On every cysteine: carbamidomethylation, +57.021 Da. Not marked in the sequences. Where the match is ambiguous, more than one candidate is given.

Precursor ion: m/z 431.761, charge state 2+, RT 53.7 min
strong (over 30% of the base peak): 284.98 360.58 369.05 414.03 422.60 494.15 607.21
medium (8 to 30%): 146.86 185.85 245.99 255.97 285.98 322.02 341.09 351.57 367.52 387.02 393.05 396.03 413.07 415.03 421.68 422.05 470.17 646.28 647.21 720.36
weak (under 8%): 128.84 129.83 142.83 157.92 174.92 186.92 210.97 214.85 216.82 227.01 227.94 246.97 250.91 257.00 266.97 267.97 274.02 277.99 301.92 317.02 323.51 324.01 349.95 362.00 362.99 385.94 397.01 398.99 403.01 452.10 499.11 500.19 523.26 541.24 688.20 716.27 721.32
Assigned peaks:
174.92,y1+
322.02,y2+
393.05,y3+
494.15,y4+
607.21,y5+
720.36,y6+
360.58,y6++
396.03,y7++
255.97,b3+
369.05,b4+
470.17,b5+
541.24,b6+
688.20,b7+
157.92,y1-NH3+
452.10,b5-H2O+
523.26,b6-H2O+
227.94,a3+
341.09,a4+
422.60,precursor-H2O++
721.32,y6+ isotope
Candidate sequences: {"AALLTAFR": "confident"}
PTMs: none | Formula: C40H67N11O10 | Theoretical neutral mass: 861.5072 Da | Explained intensity: 46% | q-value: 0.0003 | Protein: LON peptidase substrate-binding domain-containing protein (HLI17_05995, A0A7Y2R248) | Observed mass: 861.507 Da

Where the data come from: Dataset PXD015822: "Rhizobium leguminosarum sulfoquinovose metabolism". Derived from Rhizobium cf. leguminosarum. Recorded for this sample: material: whole cell lysate; treatment: sulfoquinovose. Digestion was done with trypsin. Instrument: LTQ Orbitrap Elite; fragmentation: CID. Fragment tolerance: 0.5 m/z.